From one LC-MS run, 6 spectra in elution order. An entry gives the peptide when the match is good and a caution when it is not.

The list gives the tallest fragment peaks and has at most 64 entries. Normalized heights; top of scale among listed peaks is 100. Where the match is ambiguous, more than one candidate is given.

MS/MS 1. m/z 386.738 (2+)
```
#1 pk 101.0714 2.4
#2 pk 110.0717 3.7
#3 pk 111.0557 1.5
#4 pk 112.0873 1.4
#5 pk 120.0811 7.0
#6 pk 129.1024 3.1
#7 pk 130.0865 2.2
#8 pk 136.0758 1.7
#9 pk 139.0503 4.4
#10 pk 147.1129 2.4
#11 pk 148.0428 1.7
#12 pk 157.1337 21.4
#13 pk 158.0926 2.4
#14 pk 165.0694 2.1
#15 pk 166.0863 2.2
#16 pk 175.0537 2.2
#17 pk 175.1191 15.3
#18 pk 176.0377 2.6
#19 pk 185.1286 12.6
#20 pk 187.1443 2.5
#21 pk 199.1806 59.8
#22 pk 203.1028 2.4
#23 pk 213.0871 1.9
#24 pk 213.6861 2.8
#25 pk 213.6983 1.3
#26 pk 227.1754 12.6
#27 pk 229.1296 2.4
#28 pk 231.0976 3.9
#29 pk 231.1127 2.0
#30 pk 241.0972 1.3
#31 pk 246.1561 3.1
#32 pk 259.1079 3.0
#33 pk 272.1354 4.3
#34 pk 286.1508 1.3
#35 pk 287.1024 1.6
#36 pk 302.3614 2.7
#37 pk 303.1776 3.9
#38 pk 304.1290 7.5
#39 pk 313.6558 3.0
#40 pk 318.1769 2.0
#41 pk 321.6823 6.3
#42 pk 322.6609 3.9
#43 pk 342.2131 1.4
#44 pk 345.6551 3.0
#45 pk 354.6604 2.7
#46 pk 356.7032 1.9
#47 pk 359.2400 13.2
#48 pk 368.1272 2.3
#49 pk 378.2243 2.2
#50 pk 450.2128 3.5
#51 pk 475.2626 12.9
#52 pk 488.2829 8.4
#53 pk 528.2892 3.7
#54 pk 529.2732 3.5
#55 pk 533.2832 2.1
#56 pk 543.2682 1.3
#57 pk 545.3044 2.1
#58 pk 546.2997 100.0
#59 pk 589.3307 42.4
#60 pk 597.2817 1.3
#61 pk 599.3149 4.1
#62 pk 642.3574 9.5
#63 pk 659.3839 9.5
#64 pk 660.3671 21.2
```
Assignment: LIASVNR
Estimated confidence: 0.75
Identified fragments:
```
#1 pk 101.0714 2.4 "?"
#2 pk 110.0717 3.7 "?"
#3 pk 111.0557 1.5 "?"
#4 pk 112.0873 1.4 "Imm-R-NH3"
#5 pk 120.0811 7.0 "?"
#6 pk 129.1024 3.1 "?"
#7 pk 130.0865 2.2 "?"
#8 pk 136.0758 1.7 "?"
#9 pk 139.0503 4.4 "?"
#10 pk 147.1129 2.4 "?"
#11 pk 148.0428 1.7 "?"
#12 pk 157.1337 21.4 "internal IA-CO"
#13 pk 158.0926 2.4 "y1-NH3"
#14 pk 165.0694 2.1 "?"
#15 pk 166.0863 2.2 "?"
#16 pk 175.0537 2.2 "?"
#17 pk 175.1191 15.3 "y1"
#18 pk 176.0377 2.6 "?"
#19 pk 185.1286 12.6 "internal IA"
#20 pk 187.1443 2.5 "?"
#21 pk 199.1806 59.8 "a2"
#22 pk 203.1028 2.4 "?"
#23 pk 213.0871 1.9 "?"
#24 pk 213.6861 2.8 "?"
#25 pk 213.6983 1.3 "?"
#26 pk 227.1754 12.6 "b2"
#27 pk 229.1296 2.4 "y4-H2O(2+)"
#28 pk 231.0976 3.9 "?"
#29 pk 231.1127 2.0 "?"
#30 pk 241.0972 1.3 "?"
#31 pk 246.1561 3.1 "?"
#32 pk 259.1079 3.0 "?"
#33 pk 272.1354 4.3 "y2-NH3"
#34 pk 286.1508 1.3 "?"
#35 pk 287.1024 1.6 "?"
#36 pk 302.3614 2.7 "?"
#37 pk 303.1776 3.9 "?"
#38 pk 304.1290 7.5 "?"
#39 pk 313.6558 3.0 "?"
#40 pk 318.1769 2.0 "?"
#41 pk 321.6823 6.3 "y6-NH3(2+)"
#42 pk 322.6609 3.9 "?"
#43 pk 342.2131 1.4 "?"
#44 pk 345.6551 3.0 "?"
#45 pk 354.6604 2.7 "?"
#46 pk 356.7032 1.9 "?"
#47 pk 359.2400 13.2 "?"
#48 pk 368.1272 2.3 "?"
#49 pk 378.2243 2.2 "parent-NH3(2+)"
#50 pk 450.2128 3.5 "?"
#51 pk 475.2626 12.9 "y4"
#52 pk 488.2829 8.4 "?"
#53 pk 528.2892 3.7 "y5-H2O"
#54 pk 529.2732 3.5 "y5-NH3"
#55 pk 533.2832 2.1 "?"
#56 pk 543.2682 1.3 "?"
#57 pk 545.3044 2.1 "?"
#58 pk 546.2997 100.0 "y5"
#59 pk 589.3307 42.4 "?"
#60 pk 597.2817 1.3 "?"
#61 pk 599.3149 4.1 "?"
#62 pk 642.3574 9.5 "y6-NH3"
#63 pk 659.3839 9.5 "y6"
#64 pk 660.3671 21.2 "?"
```

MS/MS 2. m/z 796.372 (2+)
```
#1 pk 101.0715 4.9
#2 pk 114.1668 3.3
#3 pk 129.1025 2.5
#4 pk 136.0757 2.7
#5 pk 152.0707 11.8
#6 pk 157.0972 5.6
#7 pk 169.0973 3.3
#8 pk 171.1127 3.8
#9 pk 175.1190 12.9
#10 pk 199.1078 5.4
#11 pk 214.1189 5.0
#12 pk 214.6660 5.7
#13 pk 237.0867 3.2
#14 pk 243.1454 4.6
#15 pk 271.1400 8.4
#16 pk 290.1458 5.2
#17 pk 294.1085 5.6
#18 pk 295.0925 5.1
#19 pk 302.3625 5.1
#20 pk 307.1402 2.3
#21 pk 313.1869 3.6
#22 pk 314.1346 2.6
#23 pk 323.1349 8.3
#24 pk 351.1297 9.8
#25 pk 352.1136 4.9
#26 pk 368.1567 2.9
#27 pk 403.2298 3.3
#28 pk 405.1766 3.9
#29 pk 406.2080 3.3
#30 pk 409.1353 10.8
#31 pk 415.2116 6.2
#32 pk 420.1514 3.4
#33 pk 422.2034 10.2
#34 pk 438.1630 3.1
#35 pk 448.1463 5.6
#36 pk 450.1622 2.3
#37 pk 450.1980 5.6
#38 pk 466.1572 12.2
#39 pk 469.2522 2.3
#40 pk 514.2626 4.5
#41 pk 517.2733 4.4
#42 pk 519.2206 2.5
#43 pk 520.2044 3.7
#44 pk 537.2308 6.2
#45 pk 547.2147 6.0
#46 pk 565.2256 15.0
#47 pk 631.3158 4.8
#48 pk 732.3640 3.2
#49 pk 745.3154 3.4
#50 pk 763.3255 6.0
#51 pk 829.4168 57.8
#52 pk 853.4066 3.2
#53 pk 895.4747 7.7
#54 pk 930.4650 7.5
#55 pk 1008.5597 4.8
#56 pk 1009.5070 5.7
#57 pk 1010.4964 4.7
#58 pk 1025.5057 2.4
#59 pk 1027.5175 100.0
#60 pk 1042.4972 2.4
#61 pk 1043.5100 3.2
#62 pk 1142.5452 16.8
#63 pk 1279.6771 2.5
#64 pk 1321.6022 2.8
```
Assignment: unknown

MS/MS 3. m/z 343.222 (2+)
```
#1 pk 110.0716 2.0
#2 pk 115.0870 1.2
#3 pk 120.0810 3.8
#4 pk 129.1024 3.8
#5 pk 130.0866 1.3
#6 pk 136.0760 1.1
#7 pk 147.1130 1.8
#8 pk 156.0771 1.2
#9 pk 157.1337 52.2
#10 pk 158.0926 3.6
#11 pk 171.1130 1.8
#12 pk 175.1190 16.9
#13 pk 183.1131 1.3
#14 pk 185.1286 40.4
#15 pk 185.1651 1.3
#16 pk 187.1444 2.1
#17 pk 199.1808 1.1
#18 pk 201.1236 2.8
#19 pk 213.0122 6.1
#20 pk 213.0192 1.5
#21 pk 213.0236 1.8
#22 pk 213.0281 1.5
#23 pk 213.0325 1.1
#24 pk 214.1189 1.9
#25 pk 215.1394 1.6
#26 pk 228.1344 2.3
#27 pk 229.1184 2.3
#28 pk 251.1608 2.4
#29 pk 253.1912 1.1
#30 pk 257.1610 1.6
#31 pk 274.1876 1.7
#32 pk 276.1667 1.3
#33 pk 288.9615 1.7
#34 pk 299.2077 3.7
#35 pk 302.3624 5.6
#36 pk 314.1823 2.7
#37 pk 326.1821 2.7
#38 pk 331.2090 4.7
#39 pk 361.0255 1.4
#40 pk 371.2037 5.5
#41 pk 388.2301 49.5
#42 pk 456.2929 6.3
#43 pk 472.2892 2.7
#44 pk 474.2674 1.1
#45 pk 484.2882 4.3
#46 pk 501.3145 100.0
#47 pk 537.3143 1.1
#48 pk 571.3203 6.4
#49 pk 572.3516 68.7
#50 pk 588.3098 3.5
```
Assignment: IALGGVR
Estimated confidence: 0.98
Modifications: none
Share of listed intensity explained: 82%
Bonds covered: 6 of 6
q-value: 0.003
Stretches of unproven order: none
Identified fragments:
```
#1 pk 110.0716 2.0 "?"
#2 pk 115.0870 1.2 "?"
#3 pk 120.0810 3.8 "?"
#4 pk 129.1024 3.8 "?"
#5 pk 130.0866 1.3 "?"
#6 pk 136.0760 1.1 "?"
#7 pk 147.1130 1.8 "?"
#8 pk 156.0771 1.2 "?"
#9 pk 157.1337 52.2 "a2"
#10 pk 158.0926 3.6 "y1-NH3"
#11 pk 171.1130 1.8 "internal LG"
#12 pk 175.1190 16.9 "y1"
#13 pk 183.1131 1.3 "?"
#14 pk 185.1286 40.4 "b2"
#15 pk 185.1651 1.3 "?"
#16 pk 187.1444 2.1 "?"
#17 pk 199.1808 1.1 "?"
#18 pk 201.1236 2.8 "?"
#19 pk 213.0122 6.1 "?"
#20 pk 213.0192 1.5 "?"
#21 pk 213.0236 1.8 "?"
#22 pk 213.0281 1.5 "?"
#23 pk 213.0325 1.1 "?"
#24 pk 214.1189 1.9 "internal GGV"
#25 pk 215.1394 1.6 "?"
#26 pk 228.1344 2.3 "internal LGG"
#27 pk 229.1184 2.3 "?"
#28 pk 251.1608 2.4 "y5(2+)"
#29 pk 253.1912 1.1 "?"
#30 pk 257.1610 1.6 "y2-NH3"
#31 pk 274.1876 1.7 "y2"
#32 pk 276.1667 1.3 "?"
#33 pk 288.9615 1.7 "?"
#34 pk 299.2077 3.7 "?"
#35 pk 302.3624 5.6 "?"
#36 pk 314.1823 2.7 "y3-NH3"
#37 pk 326.1821 2.7 "?"
#38 pk 331.2090 4.7 "y3"
#39 pk 361.0255 1.4 "?"
#40 pk 371.2037 5.5 "y4-NH3"
#41 pk 388.2301 49.5 "y4"
#42 pk 456.2929 6.3 "?"
#43 pk 472.2892 2.7 "?"
#44 pk 474.2674 1.1 "?"
#45 pk 484.2882 4.3 "y5-NH3"
#46 pk 501.3145 100.0 "y5"
#47 pk 537.3143 1.1 "?"
#48 pk 571.3203 6.4 "?"
#49 pk 572.3516 68.7 "y6"
#50 pk 588.3098 3.5 "?"
```

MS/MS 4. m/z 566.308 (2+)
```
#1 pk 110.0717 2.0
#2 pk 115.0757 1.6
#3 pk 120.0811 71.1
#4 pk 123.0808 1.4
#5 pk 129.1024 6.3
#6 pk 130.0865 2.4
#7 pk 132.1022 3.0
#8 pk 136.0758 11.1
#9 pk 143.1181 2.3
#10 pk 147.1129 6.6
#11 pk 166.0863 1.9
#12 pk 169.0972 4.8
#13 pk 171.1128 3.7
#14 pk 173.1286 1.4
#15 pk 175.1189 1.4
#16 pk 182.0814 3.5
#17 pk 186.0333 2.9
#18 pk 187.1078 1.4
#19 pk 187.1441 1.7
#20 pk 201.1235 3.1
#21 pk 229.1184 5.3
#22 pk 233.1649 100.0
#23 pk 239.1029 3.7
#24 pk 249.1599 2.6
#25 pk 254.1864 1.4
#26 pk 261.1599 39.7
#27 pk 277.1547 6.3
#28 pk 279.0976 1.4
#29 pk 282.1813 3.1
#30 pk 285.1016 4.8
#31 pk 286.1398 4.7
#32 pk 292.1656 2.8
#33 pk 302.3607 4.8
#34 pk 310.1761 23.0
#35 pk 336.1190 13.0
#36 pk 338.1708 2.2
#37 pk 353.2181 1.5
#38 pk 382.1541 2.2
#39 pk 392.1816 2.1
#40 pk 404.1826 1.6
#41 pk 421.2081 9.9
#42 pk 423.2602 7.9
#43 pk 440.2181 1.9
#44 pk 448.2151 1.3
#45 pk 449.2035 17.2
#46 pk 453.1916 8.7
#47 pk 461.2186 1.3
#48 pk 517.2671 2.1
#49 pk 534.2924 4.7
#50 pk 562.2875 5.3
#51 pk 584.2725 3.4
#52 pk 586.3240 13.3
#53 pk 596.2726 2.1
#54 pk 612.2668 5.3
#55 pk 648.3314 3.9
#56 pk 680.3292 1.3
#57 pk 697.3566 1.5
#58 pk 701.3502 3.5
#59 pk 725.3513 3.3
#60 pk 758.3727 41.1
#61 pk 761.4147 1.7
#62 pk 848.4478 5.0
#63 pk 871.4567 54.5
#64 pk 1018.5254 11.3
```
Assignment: LFIGDYLYK
Estimated confidence: 0.99
Modifications: none
Share of listed intensity explained: 79%
Bonds covered: 8 of 8
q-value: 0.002
Stretches of unproven order: none
Identified fragments:
```
#1 pk 110.0717 2.0 "?"
#2 pk 115.0757 1.6 "?"
#3 pk 120.0811 71.1 "Imm-F"
#4 pk 123.0808 1.4 "?"
#5 pk 129.1024 6.3 "y1-H2O"
#6 pk 130.0865 2.4 "y1-NH3"
#7 pk 132.1022 3.0 "?"
#8 pk 136.0758 11.1 "Imm-Y"
#9 pk 143.1181 2.3 "internal IG-CO"
#10 pk 147.1129 6.6 "y1"
#11 pk 166.0863 1.9 "?"
#12 pk 169.0972 4.8 "?"
#13 pk 171.1128 3.7 "internal IG"
#14 pk 173.1286 1.4 "?"
#15 pk 175.1189 1.4 "?"
#16 pk 182.0814 3.5 "?"
#17 pk 186.0333 2.9 "?"
#18 pk 187.1078 1.4 "?"
#19 pk 187.1441 1.7 "?"
#20 pk 201.1235 3.1 "?"
#21 pk 229.1184 5.3 "?"
#22 pk 233.1649 100.0 "a2"
#23 pk 239.1029 3.7 "?"
#24 pk 249.1599 2.6 "internal YL-CO"
#25 pk 254.1864 1.4 "?"
#26 pk 261.1599 39.7 "b2"
#27 pk 277.1547 6.3 "internal YL"
#28 pk 279.0976 1.4 "internal DY"
#29 pk 282.1813 3.1 "?"
#30 pk 285.1016 4.8 "?"
#31 pk 286.1398 4.7 "internal IGD"
#32 pk 292.1656 2.8 "y2-H2O"
#33 pk 302.3607 4.8 "?"
#34 pk 310.1761 23.0 "y2"
#35 pk 336.1190 13.0 "internal GDY"
#36 pk 338.1708 2.2 "?"
#37 pk 353.2181 1.5 "?"
#38 pk 382.1541 2.2 "?"
#39 pk 392.1816 2.1 "internal DYL"
#40 pk 404.1826 1.6 "?"
#41 pk 421.2081 9.9 "?"
#42 pk 423.2602 7.9 "y3"
#43 pk 440.2181 1.9 "internal YLY"
#44 pk 448.2151 1.3 "?"
#45 pk 449.2035 17.2 "internal IGDY"
#46 pk 453.1916 8.7 "?"
#47 pk 461.2186 1.3 "?"
#48 pk 517.2671 2.1 "?"
#49 pk 534.2924 4.7 "?"
#50 pk 562.2875 5.3 "?"
#51 pk 584.2725 3.4 "?"
#52 pk 586.3240 13.3 "y4"
#53 pk 596.2726 2.1 "?"
#54 pk 612.2668 5.3 "?"
#55 pk 648.3314 3.9 "?"
#56 pk 680.3292 1.3 "?"
#57 pk 697.3566 1.5 "?"
#58 pk 701.3502 3.5 "y5"
#59 pk 725.3513 3.3 "?"
#60 pk 758.3727 41.1 "y6"
#61 pk 761.4147 1.7 "?"
#62 pk 848.4478 5.0 "?"
#63 pk 871.4567 54.5 "y7"
#64 pk 1018.5254 11.3 "y8"
```

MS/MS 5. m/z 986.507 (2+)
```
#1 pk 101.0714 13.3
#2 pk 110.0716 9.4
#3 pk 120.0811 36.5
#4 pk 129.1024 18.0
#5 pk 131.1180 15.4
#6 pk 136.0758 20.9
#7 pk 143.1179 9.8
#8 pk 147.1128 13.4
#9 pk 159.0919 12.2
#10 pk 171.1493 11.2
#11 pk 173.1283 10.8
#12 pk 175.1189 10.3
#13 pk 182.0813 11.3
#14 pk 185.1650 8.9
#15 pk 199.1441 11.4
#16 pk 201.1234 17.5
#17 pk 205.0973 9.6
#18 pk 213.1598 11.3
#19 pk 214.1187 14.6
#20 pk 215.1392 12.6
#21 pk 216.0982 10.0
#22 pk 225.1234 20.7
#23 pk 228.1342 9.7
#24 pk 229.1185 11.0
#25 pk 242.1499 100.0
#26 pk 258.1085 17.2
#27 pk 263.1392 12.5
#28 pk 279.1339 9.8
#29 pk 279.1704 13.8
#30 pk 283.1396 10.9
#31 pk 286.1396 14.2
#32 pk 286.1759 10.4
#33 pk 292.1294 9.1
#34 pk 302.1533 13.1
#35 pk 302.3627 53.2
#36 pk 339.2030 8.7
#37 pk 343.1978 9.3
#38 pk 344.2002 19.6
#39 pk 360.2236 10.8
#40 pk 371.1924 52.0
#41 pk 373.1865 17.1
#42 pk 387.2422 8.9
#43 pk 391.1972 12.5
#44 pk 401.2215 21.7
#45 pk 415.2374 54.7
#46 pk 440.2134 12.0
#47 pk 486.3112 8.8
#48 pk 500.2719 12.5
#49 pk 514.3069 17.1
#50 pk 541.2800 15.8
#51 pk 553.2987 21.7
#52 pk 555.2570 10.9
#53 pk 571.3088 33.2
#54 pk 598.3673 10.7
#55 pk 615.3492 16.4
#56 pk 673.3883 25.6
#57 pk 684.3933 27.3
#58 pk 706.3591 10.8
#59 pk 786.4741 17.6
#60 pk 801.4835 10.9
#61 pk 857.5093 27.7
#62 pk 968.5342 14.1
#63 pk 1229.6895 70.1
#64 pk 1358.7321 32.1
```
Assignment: unidentified

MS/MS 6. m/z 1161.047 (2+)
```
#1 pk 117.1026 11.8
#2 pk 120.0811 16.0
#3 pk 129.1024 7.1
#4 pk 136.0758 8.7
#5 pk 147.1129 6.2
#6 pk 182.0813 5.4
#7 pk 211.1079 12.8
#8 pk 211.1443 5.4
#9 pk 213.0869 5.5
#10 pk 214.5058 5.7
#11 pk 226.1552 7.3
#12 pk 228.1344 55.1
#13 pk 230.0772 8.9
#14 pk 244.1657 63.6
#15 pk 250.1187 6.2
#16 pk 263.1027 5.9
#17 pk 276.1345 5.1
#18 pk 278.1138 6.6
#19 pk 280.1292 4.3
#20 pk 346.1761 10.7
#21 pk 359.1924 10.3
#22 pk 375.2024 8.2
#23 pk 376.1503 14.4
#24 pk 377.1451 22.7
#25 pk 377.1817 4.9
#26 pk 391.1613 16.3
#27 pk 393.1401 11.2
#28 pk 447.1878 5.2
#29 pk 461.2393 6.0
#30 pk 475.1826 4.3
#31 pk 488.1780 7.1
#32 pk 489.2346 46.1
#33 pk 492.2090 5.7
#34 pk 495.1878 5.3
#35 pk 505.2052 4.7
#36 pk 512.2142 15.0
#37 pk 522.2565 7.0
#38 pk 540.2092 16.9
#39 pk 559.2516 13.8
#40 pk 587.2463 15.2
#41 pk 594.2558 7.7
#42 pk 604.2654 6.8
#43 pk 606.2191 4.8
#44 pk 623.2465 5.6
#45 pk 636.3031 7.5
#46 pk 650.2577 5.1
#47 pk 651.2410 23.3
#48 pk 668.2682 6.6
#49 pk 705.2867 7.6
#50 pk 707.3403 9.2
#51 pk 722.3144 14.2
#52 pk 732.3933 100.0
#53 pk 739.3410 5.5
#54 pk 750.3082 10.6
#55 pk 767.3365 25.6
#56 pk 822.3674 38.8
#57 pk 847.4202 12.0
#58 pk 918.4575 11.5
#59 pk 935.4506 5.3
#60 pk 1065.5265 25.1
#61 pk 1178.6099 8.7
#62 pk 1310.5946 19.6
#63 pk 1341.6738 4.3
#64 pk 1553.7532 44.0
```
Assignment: unidentified

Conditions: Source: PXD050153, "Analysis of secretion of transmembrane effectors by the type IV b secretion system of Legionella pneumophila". Biological source: Legionella pneumophila. The study asks how transmembrane-domain effectors of Legionella pneumophila are secreted by the type IVb (Dot/Icm) secretion system. Bacterial crude membranes were separated on a sucrose density gradient into 12 fractions, and fractions were analysed by in-gel digestion and LC-MS/MS to profile effector localisation. Some inner membrane samples were urea-extracted before analysis. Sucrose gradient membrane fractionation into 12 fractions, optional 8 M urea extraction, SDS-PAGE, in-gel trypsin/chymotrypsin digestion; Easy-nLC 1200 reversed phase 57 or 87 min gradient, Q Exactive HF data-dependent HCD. Enzyme: trypsin. Fragmentation: HCD.